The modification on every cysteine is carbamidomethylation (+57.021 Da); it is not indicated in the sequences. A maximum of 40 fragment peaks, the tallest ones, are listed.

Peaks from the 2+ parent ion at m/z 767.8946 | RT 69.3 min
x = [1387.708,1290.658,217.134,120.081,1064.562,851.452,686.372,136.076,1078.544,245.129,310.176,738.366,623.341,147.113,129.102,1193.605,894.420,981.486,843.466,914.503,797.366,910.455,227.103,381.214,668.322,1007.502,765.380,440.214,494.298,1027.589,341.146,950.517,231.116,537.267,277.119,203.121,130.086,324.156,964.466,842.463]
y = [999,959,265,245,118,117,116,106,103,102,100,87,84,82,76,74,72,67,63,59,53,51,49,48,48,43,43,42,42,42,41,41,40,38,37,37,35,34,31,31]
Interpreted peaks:
* 147.11 = y1
* 310.18 = y2
* 381.21 = y3
* 494.30 = y4
* 623.34 = y5
* 738.37 = y6
* 851.45 = y7
* 950.52 = y8
* 1064.56 = y9
* 1193.61 = y10
* 1290.66 = y11
* 1387.71 = y12
* 245.13 = b2
* 129.10 = y1-18
* 130.09 = y1-17
* 217.13 = a2
* 227.10 = int(PE)
* 324.16 = int(PPE)
* 341.15 = int(PEN)
* 440.21 = int(PENV)
* 537.27 = int(PPENV)
* 668.32 = int(PENVLD)
* 120.08 = Imm-F
* 136.08 = Imm-Y
Top hit: FPPENVLDELAYK, probability 99%
Mods: none
Chemical formula: C72H107N15O22
Error: +2.0 ppm
Explained intensity: 81%
Backbone bonds with an ion: 12 of 12
Precursor neutral mass: 1533.775 Da

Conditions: Cleaved with trypsin. For these measurements the instrument was Orbitrap Exploris 480.